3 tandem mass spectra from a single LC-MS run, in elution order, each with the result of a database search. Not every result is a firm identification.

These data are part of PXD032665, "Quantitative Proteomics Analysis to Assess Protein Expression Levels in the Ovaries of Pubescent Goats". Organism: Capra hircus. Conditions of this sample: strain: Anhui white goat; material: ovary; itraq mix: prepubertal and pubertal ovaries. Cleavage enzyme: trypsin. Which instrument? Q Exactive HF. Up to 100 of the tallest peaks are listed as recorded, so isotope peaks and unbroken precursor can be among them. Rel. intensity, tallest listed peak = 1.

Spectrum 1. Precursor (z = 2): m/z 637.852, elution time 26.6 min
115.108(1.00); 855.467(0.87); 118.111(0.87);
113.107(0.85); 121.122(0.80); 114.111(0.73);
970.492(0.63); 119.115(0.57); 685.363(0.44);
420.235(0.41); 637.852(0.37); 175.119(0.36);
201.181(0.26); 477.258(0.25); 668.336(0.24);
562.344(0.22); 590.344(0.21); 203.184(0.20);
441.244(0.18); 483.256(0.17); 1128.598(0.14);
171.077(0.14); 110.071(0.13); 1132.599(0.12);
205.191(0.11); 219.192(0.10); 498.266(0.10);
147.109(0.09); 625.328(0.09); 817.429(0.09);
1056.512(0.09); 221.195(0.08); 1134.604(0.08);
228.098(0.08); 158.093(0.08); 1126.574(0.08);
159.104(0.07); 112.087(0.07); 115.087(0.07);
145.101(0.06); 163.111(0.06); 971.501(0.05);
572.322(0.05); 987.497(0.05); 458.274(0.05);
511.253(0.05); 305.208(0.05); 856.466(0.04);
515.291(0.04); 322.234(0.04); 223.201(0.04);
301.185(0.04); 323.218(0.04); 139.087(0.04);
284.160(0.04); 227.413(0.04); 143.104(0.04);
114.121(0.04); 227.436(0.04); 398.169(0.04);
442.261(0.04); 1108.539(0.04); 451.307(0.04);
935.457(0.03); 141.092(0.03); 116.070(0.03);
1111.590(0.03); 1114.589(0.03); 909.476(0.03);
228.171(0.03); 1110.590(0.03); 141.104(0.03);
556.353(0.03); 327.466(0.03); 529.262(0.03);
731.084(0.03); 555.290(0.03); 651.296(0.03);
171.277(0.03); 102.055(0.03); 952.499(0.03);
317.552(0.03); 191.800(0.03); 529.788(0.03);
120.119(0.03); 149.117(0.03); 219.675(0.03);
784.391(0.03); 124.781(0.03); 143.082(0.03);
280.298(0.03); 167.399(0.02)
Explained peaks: y1+ +R 175.119; y4+ +P[+15.9949]GL 458.274; y5+ +G 515.291; y6+ +G 572.322; y7+ +P[+15.9949] 685.363; y9+ +GL 855.467; b1+ +[+304.2054]-D 420.235; b2+ +G 477.258; b3+ +L 590.344; b6+ +P[+15.9949]GG 817.429; b8+ +P[+15.9949]G 987.497; y1-NH3+ 158.093; y4-NH3+ 441.244; y5-NH3+ 498.266; y6-NH3+ 555.290; y7-NH3+ 668.336; a3+ 562.344; prec++ 637.852; internal P[+15.9949]G-CO 143.082; internal P[+15.9949]G 171.077; internal P[+15.9949]GG 228.098; internal GLP[+15.9949] 284.160; internal P[+15.9949]GGP[+15.9949]G 398.169; internal P[+15.9949]GGP[+15.9949]GL 511.253; R-NH3 immonium 112.087; reporter ion 113.107; reporter ion 114.111; reporter ion 114.121; reporter ion 115.108; reporter ion 118.111; reporter ion 119.115; reporter ion 120.119; reporter ion 121.122; y9+ M+1 856.466
Sequence: [+304.2054]-DGLP[+15.9949]GGP[+15.9949]GLR
Confidence: likely
Also possible: nothing close

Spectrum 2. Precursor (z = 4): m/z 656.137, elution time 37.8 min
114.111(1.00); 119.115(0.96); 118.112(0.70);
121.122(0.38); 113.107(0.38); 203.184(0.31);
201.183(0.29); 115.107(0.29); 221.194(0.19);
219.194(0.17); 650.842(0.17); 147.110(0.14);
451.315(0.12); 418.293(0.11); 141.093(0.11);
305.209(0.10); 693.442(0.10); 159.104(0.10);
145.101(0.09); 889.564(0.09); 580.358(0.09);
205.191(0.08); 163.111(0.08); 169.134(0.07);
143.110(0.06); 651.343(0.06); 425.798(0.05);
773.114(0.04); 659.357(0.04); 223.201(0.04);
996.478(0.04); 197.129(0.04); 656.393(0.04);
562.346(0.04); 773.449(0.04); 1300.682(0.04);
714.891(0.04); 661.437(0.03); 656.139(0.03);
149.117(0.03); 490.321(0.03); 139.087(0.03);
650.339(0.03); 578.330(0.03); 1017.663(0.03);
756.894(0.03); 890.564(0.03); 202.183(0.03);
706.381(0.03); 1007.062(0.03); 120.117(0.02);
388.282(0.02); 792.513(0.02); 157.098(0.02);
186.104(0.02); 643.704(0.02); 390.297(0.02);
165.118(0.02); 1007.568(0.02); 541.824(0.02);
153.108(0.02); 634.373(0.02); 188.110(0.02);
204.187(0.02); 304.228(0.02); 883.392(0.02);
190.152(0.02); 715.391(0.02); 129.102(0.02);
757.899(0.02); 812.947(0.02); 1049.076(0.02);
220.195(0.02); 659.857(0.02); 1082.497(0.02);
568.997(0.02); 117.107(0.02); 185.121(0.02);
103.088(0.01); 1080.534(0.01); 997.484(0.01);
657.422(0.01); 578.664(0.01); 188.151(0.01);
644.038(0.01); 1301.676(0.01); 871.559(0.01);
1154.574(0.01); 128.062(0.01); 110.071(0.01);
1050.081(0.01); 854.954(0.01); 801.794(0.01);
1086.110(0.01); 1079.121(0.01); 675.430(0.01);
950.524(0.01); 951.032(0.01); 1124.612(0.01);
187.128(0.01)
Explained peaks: y1+ +K[+304.2054] 451.315; y2+ +E 580.358; y3+ +L 693.442; y4+ +V 792.513; y5+ +P 889.564; y6++ +K[+304.2054] 661.437; b1+ +[+304.2054]-L 418.293; b2++ +K[+304.2054] 425.798; b3++ +E 490.321; b4++ +C 541.824; b6+ +CD 1300.682; b6++ 650.842; b7+++ +K[+304.2054] 578.330; b9+++ +PV 643.704; b11++ +LE 1086.110; y2-H2O+ 562.346; y3-H2O+ 675.430; y5-H2O+ 871.559; y9-H2O++ 812.947; a1+ 390.297; prec++++ 656.139; internal CDK[+304.2054] 651.343; whole tag 305.209; reporter ion 113.107; reporter ion 114.111; reporter ion 115.107; reporter ion 117.107; reporter ion 118.112; reporter ion 119.115; reporter ion 120.117; reporter ion 121.122; b7+++ M+1 578.664; b9+++ M+1 644.038; prec++++ M+1 656.393; y5+ M+1 890.564; b6+ M+1 1301.676
Sequence: [+304.2054]-LK[+304.2054]ECCDK[+304.2054]PVLEK[+304.2054]
Confidence: near certain
Also possible: nothing close
Calculated mass: 2620.5367 Da; Explained intensity: 64%

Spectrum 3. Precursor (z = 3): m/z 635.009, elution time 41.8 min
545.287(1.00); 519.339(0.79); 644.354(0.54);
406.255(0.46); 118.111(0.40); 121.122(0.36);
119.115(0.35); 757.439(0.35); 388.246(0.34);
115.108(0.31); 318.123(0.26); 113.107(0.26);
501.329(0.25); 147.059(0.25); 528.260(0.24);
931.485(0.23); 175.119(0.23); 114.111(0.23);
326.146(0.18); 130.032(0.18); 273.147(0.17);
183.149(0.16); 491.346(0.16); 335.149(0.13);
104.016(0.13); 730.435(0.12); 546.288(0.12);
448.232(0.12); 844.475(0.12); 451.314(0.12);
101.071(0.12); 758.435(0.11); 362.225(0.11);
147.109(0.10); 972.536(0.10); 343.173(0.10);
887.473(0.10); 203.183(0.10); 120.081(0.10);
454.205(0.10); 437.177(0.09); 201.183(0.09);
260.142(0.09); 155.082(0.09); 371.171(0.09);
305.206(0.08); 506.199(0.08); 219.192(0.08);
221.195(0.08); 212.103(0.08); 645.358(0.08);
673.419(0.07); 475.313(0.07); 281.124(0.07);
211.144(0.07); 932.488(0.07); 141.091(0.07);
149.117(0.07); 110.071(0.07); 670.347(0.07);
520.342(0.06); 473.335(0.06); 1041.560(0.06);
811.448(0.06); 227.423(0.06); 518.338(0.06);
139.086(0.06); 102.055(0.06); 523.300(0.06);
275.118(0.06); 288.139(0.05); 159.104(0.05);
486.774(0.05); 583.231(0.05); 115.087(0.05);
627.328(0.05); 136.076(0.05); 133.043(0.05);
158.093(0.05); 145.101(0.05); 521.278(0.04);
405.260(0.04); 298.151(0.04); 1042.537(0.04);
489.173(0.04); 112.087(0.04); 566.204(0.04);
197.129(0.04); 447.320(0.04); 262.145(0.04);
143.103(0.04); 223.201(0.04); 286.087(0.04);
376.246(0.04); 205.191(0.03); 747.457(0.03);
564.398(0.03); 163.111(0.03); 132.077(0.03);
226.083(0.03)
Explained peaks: y1+ +R 175.119; y2+ +C[+57.0215] 335.149; y3+ +I 448.232; y4+ +P 545.287; y4++ 273.147; y5+ +V 644.354; y6+ +I 757.439; y7+ +C[+71.0371] 931.485; b1+ +[+304.2054]-T 406.255; b2+ +L 519.339; b4+ +PG 673.419; b5+ +G 730.435; b6+ +N 844.475; b7+ +Q 972.536; y1-NH3+ 158.093; y2-NH3+ 318.123; y4-NH3+ 528.260; y5-NH3+ 627.328; b2-H2O+ 501.329; a2+ 491.346; internal PG 155.082; internal LP-CO 183.149; internal VP 197.129; internal LP 211.144; internal PGG 212.103; internal C[+71.0371]I-CO 260.142; internal C[+71.0371]I 288.139; internal PGGN 326.146; internal PIC[+57.0215] 371.171; internal PGGNQ 454.205; Q immonium 101.071; R-NH3 immonium 112.087; C(cam) immonium 133.043; reporter ion 113.107; reporter ion 114.111; reporter ion 115.108; reporter ion 118.111; reporter ion 119.115; reporter ion 121.122; b2+ M+1 520.342; y4+ M+1 546.288; y5+ M+1 645.358; y7+ M+1 932.488
Sequence: [+304.2054]-TLPGGNQC[+71.0371]IVPIC[+57.0215]R
Confidence: very likely
Also possible: nothing close
Calculated mass: 1902.0122 Da; Explained intensity: 68%; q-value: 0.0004